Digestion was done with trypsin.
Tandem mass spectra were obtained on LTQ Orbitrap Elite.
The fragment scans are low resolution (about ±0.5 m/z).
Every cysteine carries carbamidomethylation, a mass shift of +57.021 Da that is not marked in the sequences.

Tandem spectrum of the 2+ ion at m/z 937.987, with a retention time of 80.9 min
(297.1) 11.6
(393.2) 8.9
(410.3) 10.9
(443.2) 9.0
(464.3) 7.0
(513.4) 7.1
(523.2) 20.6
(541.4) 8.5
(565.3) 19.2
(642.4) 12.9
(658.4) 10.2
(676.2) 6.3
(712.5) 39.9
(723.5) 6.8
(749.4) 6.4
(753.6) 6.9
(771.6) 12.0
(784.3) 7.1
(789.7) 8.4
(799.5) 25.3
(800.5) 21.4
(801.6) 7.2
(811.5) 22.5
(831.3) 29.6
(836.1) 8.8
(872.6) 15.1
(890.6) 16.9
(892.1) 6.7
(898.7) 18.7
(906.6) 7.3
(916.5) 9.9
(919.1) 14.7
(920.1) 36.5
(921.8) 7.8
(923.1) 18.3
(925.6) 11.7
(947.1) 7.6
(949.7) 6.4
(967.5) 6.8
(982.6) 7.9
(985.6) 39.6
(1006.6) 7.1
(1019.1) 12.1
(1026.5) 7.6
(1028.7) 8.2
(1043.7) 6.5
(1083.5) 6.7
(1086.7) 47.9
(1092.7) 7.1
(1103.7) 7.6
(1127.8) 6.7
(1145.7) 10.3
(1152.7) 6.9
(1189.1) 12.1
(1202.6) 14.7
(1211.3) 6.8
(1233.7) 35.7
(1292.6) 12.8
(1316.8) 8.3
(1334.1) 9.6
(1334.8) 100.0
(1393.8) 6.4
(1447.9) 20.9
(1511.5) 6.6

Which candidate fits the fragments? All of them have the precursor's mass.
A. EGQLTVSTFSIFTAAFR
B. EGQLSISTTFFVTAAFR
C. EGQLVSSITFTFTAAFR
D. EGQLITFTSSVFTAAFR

Choose D, EGQLITFTSSVFTAAFR. How many b and y ions does each candidate match? 5 for A, 6 for B, 5 for C and 15 for D.

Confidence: 99%
Peak identities:
393.2,y3
410.3,b4-H2O
464.3,y4
513.4,a5
523.2,b5-H2O
541.4,b5
565.3,y5
642.4,b6
712.5,y6
771.6,b7-H2O
811.5,y7
836.1,y15-H2O 2+
872.6,b8-H2O
890.6,b8
898.7,y8
967.5,y9-H2O
985.6,y9
1086.7,y10
1145.7,b11-H2O
1233.7,y11
1316.8,y12-H2O
1334.8,y12
1393.8,b13-H2O
1447.9,y13